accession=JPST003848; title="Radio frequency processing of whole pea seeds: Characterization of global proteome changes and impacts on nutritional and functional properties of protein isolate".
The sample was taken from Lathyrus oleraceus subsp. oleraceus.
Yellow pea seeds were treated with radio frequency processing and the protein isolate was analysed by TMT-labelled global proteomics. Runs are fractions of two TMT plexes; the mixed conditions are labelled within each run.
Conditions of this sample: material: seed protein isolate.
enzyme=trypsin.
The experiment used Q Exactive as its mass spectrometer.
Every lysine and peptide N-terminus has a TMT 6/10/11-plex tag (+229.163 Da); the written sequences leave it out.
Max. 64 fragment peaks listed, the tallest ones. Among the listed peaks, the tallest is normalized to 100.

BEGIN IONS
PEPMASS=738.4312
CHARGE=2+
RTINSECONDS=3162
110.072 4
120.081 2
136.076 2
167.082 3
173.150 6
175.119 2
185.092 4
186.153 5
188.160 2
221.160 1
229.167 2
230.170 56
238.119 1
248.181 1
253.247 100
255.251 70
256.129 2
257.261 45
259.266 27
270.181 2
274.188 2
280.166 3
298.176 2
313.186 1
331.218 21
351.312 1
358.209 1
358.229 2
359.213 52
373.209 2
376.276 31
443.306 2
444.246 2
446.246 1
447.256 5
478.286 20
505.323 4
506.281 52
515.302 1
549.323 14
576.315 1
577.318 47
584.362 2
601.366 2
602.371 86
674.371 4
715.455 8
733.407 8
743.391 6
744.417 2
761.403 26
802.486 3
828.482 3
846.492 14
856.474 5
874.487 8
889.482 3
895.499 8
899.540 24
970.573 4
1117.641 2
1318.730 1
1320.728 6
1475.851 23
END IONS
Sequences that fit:
  EFAPSIPEK, 99%
Mods: only the fixed ones; Chemical formula: C63[13C]8H112N12[15N]2O19; Monoisotopic mass: 1474.8437 Da; Precursor error: +2.8 ppm; Cleavages seen: 8 of 8; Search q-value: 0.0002
Matched peaks:
y3: 602.371
whole tag: 230.170
b2: 506.281
b1: 359.213
b3: 577.318
y1: 376.276
b5: 761.403
y6: 899.540
precursor: 1475.851
a1: 331.218
a2: 478.286
a3: 549.323
a6: 846.492
b6: 874.487
y4: 715.455
a5: 733.407
b5-H2O: 743.391
b6-H2O: 856.474
b4: 674.371
y7: 970.573
int PS: 185.092
y2: 505.323
int PS-H2O: 167.082
y5: 802.486
int PSI-H2O: 280.166
y3-H2O: 584.362
y4 2+: 358.229
y8: 1117.641
immonium F: 120.081
int PSI: 298.176
int APS: 256.129
int APS-H2O: 238.119